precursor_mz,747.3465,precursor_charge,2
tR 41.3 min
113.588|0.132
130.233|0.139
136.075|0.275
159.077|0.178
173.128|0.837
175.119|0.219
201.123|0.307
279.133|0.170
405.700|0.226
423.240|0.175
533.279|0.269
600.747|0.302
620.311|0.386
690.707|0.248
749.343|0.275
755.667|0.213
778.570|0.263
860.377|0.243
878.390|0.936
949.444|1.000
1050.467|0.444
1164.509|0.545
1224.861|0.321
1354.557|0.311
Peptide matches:
  SLENTAEESPFNR | very strong, 99%
PTMs: none; Elemental formula: C62H96N18O25; Calculated mass: 1492.6794 Da; Order not fixed by the main ion series: S1-L2, P10-N12
Fragment annotation: a2 = 173.128 | y1 = 175.119 | b2 = 201.123 | y4 = 533.279 | y5 = 620.311 | y6 = 749.343 | y7-18 = 860.377 | y7 = 878.390 | y8 = 949.444 | y9 = 1050.467 | y10 = 1164.509

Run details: organism=Paramecium tetraurelia. Protein digestion was performed with trypsin. Spectra were acquired on timsTOF Pro 2.